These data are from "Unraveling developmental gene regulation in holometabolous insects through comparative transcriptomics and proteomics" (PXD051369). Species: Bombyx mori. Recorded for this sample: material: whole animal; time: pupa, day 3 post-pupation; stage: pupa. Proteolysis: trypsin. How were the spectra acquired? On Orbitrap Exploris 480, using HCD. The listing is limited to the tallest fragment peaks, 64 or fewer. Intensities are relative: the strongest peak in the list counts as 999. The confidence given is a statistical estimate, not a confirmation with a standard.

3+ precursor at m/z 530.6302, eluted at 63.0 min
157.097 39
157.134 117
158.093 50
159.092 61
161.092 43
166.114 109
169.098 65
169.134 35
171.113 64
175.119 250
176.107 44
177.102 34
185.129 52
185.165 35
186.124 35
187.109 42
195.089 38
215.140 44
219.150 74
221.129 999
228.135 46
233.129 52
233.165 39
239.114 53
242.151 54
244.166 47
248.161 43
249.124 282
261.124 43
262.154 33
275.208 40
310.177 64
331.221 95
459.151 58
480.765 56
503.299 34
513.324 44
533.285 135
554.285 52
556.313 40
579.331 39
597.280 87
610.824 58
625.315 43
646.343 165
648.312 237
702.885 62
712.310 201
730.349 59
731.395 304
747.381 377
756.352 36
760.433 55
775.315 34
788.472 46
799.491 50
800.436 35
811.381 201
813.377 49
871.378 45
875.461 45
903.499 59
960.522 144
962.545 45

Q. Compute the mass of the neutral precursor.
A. With 1.00728 as the proton mass, (m/z − 1.00728) × 3 = 1588.869 Da.

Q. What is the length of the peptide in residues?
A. Its length is 14 residues.

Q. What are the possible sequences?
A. KGIAINFVTEADRR, 99%

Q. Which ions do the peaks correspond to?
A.
| m/z | ion |
|---|---|
| 158.093 | y1-NH3 |
| 166.114 | y2++ |
| 169.098 | b2-NH3 |
| 175.119 | y1 |
| 186.124 | b2 |
| 233.165 | b5-H2O++ |
| 242.151 | internal GIA |
| 331.221 | y2 |
| 554.285 | y9++ |
| 610.824 | y10++ |
| 646.343 | y11++ |
| 702.885 | y12++ |
| 730.349 | y6-NH3 |
| 731.395 | y13++ |
| 747.381 | y6 |